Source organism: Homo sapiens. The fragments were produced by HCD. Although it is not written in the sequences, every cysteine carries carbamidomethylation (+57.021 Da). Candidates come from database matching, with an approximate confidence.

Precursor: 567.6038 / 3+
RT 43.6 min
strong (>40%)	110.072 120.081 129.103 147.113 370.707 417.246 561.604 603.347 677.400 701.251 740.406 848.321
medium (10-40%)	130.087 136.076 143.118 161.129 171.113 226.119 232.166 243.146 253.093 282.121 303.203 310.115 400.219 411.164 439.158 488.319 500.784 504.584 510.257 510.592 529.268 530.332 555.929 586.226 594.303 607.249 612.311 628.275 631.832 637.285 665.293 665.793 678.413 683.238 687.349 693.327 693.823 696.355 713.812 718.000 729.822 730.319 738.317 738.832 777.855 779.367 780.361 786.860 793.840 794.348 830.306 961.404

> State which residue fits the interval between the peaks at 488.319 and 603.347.
The gap is 115.028, which matches aspartate (D), residue mass 115.027.

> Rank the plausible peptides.
N(deam)GHEFDFIHDVNKK
Confidence: 0.99
Alternatives: none in contention

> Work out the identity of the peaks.
147.113 (y1); 488.319 (y4); 603.347 (y5); 740.406 (y6); 370.707 (y6++); 500.784 (y8++); 631.832 (y10++); 696.355 (y11++); 510.257 (y12+++); 529.268 (y13+++); 310.115 (b3); 439.158 (b4); 586.226 (b5); 701.251 (b6); 848.321 (b7); 961.404 (b8); 607.249 (b10++); 713.812 (b12++); 777.855 (b13++); 129.103 (y1-H2O); 130.087 (y1-NH3); 687.349 (y11-H2O++); 683.238 (b6-H2O); 830.306 (b7-H2O); 282.121 (a3); 411.164 (a4); 561.604 (p-H2O+++); 243.146 (int. NK); 253.093 (int. HD); 110.072 (imm(H)); 120.081 (imm(F)); 510.592 (y12+++ isotope)